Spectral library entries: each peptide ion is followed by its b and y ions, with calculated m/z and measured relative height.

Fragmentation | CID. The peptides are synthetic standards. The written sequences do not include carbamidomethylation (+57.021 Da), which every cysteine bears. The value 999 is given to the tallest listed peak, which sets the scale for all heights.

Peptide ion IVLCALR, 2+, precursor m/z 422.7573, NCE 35
(175.1190, 19) <y1>
(213.1598, 361) <b2>
(260.1390, 4) <y4^2>
(288.2030, 21) <y2>
(316.6811, 175) <y5^2>
(326.2438, 60) <b3>
(359.2401, 38) <y3>
(366.2153, 7) <y6^2>
(486.2745, 20) <b4>
(519.2708, 150) <y4>
(557.3116, 13) <b5>
(632.3549, 999) <y5>
(670.3956, 27) <b6>
(731.4233, 39) <y6>

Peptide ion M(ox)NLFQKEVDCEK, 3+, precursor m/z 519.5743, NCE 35
(147.1128, 4) <y1>
(218.5967, 7) <y3^2>
(262.0856, 280) <b2>
(276.1101, 66) <y4^2>
(276.1554, 66) <y2>
(325.6443, 57) <y5^2>
(375.1697, 240) <b3>
(389.6995, 47) <b6^2>
(390.1656, 35) <y6^2>
(436.1860, 304) <y3>
(454.2131, 502) <y7^2>
(454.2207, 502) <b7^2>
(503.7549, 190) <b8^2>
(518.2424, 1) <y8^2>
(551.2130, 636) <y4>
(561.2684, 103) <b9^2>
(591.7766, 999) <y9^2>
(641.2838, 19) <b10^2>
(648.3187, 676) <y10^2>
(650.2814, 496) <y5>
(650.2966, 496) <b5>
(705.3401, 330) <y11^2>
(705.8051, 330) <b11^2>
(778.3916, 31) <b6>
(779.3240, 205) <y6>
(907.4189, 89) <y7>
(907.4342, 89) <b7>
(1006.5026, 9) <b8>
(1035.4775, 3) <y8>
(1121.5295, 1) <b9>

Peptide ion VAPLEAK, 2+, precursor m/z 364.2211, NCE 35
(147.1128, 54) <y1>
(171.1128, 210) <b2>
(218.1499, 7) <y2>
(268.1656, 7) <b3>
(279.1683, 999) <y5^2>
(347.1925, 39) <y3>
(381.2496, 16) <b4>
(460.2766, 24) <y4>
(510.2922, 3) <b5>
(557.3293, 598) <y5>
(581.3293, 60) <b6>
(628.3665, 30) <y6>

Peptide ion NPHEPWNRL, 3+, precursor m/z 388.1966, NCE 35
(132.1019, 52) <y1>
(144.6051, 1) <y2^2>
(175.0846, 1) <b3^2>
(201.6266, 15) <y3^2>
(212.1030, 14) <b2>
(239.6059, 29) <b4^2>
(288.1323, 104) <b5^2>
(288.2030, 104) <y2>
(294.6663, 13) <y4^2>
(343.1927, 538) <y5^2>
(349.1619, 59) <b3>
(381.1719, 192) <b6^2>
(402.2459, 999) <y3>
(407.7140, 17) <y6^2>
(438.1934, 25) <b7^2>
(476.2434, 112) <y7^2>
(478.2045, 91) <b4>
(516.2440, 519) <b8^2>
(524.7698, 837) <y8^2>
(575.2573, 29) <b5>
(588.3253, 84) <y4>
(685.3780, 37) <y5>
(761.3365, 4) <b6>
(814.4206, 11) <y6>
(875.3795, 1) <b7>
(951.4796, 1) <y7>

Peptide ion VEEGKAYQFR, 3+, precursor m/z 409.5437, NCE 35
(161.5973, 1) <y2^2>
(175.1190, 8) <y1>
(225.6266, 3) <y3^2>
(229.1183, 252) <b2>
(272.1423, 7) <b5^2>
(307.6609, 11) <b6^2>
(322.1874, 26) <y2>
(342.6768, 9) <y5^2>
(358.1609, 20) <b3>
(389.1925, 19) <b7^2>
(415.1823, 4) <b4>
(435.2350, 108) <y7^2>
(450.2459, 33) <y3>
(453.2218, 5) <b8^2>
(499.7563, 999) <y8^2>
(526.7560, 3) <b9^2>
(543.2773, 9) <b5>
(564.2776, 391) <y9^2>
(613.3093, 9) <y4>
(614.3144, 21) <b6>
(684.3464, 10) <y5>
(777.3777, 1) <b7>
(905.4363, 1) <b8>

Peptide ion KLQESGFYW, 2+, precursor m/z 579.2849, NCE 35
(205.0972, 313) <y1>
(242.1863, 14) <b2>
(250.1474, 1) <b4^2>
(322.1741, 3) <b6^2>
(368.1605, 394) <y2>
(370.2449, 92) <b3>
(477.2400, 36) <b8^2>
(499.2875, 98) <b4>
(515.2289, 33) <y3>
(572.2504, 24) <y4>
(586.3195, 24) <b5>
(643.3409, 29) <b6>
(659.2824, 83) <y5>
(788.3250, 103) <y6>
(790.4094, 394) <b7>
(916.3835, 34) <y7>
(953.4727, 999) <b8>
(1029.4677, 1) <y8>

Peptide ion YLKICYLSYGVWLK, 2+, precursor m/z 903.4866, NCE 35
(260.1969, 8) <y2>
(277.1547, 20) <b2>
(405.2496, 71) <b3>
(446.2762, 160) <y3>
(483.2764, 21) <y8^2>
(518.3337, 327) <b4>
(521.2755, 8) <b8^2>
(545.3446, 58) <y4>
(602.3661, 151) <y5>
(631.3179, 32) <b10^2>
(678.3643, 164) <b5>
(701.3654, 54) <y11^2>
(765.4129, 999) <y12^2>
(765.4294, 999) <y6>
(773.8918, 69) <b12^2>
(821.9549, 73) <y13^2>
(830.4338, 99) <b13^2>
(841.4277, 172) <b6>
(852.4614, 413) <y7>
(954.5117, 238) <b7>
(965.5455, 228) <y8>
(1041.5438, 113) <b8>
(1128.6088, 281) <y9>
(1204.6071, 94) <b9>
(1261.6285, 47) <b10>
(1288.6394, 932) <y10>
(1360.6970, 196) <b11>
(1401.7235, 528) <y11>
(1529.8185, 82) <y12>
(1546.7762, 61) <b12>
(1659.8604, 65) <b13>

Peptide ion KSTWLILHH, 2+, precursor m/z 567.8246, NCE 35
(159.0946, 1) <imm(W)>
(216.1343, 21) <b2>
(252.1343, 8) <b4^2>
(260.1555, 5) <y4^2>
(293.1357, 73) <y2>
(317.1819, 15) <b3>
(365.2183, 8) <b6^2>
(406.2197, 184) <y3>
(409.7372, 25) <y6^2>
(460.2610, 35) <y7^2>
(490.2898, 114) <b8^2>
(503.2613, 48) <b4>
(503.7771, 225) <y8^2>
(519.3038, 253) <y4>
(616.3453, 95) <b5>
(632.3879, 206) <y5>
(729.4294, 232) <b6>
(818.4672, 178) <y6>
(842.5134, 242) <b7>
(919.5148, 207) <y7>
(979.5724, 999) <b8>
(1006.5469, 401) <y8>

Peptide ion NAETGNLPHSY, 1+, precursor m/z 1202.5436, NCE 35
(406.1721, 79) <y3>
(416.1776, 155) <b4>
(503.2249, 893) <y4>
(587.2420, 14) <b6>
(616.3090, 107) <y5>
(700.3260, 260) <b7>
(730.3519, 34) <y6>
(787.3734, 143) <y7>
(797.3788, 55) <b8>
(888.4210, 442) <y8>
(934.4377, 401) <b9>
(1017.4636, 158) <y9>
(1021.4697, 999) <b10>
(1088.5007, 117) <y10>

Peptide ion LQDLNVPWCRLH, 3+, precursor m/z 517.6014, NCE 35
(156.0768, 7) <y1>
(213.1346, 1) <y3^2>
(242.1499, 101) <b2>
(269.1608, 3) <y2>
(293.1499, 3) <y4^2>
(357.1768, 24) <b3>
(386.1896, 3) <y5^2>
(425.2619, 9) <y3>
(434.7160, 127) <y6^2>
(470.2609, 7) <b4>
(484.2502, 26) <y7^2>
(541.2716, 39) <y8^2>
(584.3038, 15) <b5>
(585.2926, 21) <y4>
(597.8137, 51) <y9^2>
(641.8217, 4) <b10^2>
(655.3271, 999) <y10^2>
(683.3723, 22) <b6>
(698.3637, 16) <b11^2>
(719.3564, 131) <y11^2>
(771.3719, 12) <y5>
(780.4250, 2) <b7>
(868.4247, 73) <y6>
(966.5043, 1) <b8>
(967.4930, 2) <y7>
(1081.5360, 1) <y8>
(1126.5350, 1) <b9>
(1194.6201, 1) <y9>
(1282.6361, 1) <b10>